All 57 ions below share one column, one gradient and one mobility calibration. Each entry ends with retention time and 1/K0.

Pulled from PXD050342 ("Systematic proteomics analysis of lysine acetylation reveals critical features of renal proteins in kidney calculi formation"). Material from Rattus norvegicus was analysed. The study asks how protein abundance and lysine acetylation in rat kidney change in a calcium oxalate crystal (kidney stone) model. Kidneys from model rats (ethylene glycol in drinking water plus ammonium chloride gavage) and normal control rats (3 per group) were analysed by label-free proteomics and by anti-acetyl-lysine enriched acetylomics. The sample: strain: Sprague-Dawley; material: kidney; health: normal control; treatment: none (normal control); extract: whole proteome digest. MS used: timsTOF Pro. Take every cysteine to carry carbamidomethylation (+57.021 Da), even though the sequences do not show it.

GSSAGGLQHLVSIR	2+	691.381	39.0	1.038
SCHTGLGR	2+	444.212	6.4	0.811
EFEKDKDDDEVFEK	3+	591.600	17.5	0.891
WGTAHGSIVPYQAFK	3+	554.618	50.2	0.869
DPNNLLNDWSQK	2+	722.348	54.0	1.027
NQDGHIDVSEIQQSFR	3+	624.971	47.4	0.844
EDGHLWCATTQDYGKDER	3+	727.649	26.4	0.990
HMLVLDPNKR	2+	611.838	19.7	1.005
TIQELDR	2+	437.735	14.6	0.799
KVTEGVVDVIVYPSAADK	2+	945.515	52.3	1.206
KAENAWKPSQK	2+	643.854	7.6	0.962
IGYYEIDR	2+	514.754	32.6	0.874
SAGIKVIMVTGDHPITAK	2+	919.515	40.0	1.225
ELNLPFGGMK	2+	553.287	63.2	0.867
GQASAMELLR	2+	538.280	41.4	0.884
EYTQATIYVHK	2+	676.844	21.9	1.000
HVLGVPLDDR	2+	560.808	32.2	0.922
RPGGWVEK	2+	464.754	9.5	0.815
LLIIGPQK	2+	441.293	43.0	0.805
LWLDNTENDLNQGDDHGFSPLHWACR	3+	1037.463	72.7	1.087
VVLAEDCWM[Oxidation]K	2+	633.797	37.8	0.945
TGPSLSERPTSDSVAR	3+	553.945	17.2	0.822
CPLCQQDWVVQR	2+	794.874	43.4	1.061
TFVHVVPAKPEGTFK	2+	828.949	31.6	1.082
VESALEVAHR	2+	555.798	9.3	0.946
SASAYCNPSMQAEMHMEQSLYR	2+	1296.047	50.7	1.341
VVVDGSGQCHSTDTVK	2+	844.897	9.5	1.128
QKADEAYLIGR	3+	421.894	23.3	0.775
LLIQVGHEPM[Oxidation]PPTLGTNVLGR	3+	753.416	66.8	0.944
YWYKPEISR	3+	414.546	31.1	0.823
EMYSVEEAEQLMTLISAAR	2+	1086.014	83.5	1.239
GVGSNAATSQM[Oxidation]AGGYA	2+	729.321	25.8	1.009
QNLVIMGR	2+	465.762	33.7	0.831
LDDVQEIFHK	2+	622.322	45.2	0.989
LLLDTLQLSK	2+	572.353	65.6	0.929
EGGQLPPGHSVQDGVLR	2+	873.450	28.3	1.128
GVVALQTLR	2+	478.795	39.5	0.856
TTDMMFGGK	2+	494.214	28.6	0.828
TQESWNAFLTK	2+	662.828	55.5	0.963
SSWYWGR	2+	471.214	42.8	0.816
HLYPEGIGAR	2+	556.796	21.8	0.909
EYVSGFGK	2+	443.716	21.8	0.818
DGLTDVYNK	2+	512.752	26.1	0.862
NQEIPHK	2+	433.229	7.5	0.796
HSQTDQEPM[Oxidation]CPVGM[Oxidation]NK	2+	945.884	8.3	1.112
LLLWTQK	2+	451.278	51.9	0.817
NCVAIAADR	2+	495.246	14.6	0.854
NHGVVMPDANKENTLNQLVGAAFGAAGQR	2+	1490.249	72.1	1.355
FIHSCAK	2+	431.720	7.5	0.822
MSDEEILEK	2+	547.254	26.1	0.874
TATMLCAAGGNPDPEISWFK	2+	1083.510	75.1	1.232
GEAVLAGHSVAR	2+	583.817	25.0	0.973
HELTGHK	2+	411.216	4.0	0.778
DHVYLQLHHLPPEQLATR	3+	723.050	42.0	0.937
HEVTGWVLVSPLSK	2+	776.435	63.0	1.073
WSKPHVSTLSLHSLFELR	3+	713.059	62.7	1.034
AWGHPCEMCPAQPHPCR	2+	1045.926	19.8	1.186